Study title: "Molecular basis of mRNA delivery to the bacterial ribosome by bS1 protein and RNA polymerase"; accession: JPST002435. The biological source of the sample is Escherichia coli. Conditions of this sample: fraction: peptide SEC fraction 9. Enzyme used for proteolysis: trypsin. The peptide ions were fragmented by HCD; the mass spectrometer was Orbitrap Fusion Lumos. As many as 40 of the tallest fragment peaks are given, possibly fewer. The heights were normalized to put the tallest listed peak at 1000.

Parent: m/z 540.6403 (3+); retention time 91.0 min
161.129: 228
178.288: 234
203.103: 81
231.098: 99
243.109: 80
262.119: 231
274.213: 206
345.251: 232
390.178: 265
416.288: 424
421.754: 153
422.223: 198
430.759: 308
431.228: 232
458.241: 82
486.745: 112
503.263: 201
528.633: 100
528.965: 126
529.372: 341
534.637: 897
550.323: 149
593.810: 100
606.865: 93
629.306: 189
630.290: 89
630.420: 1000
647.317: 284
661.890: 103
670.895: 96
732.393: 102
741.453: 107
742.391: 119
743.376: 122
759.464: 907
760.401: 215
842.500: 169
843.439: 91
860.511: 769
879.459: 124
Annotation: nothing assigned
Proposed sequence: unidentified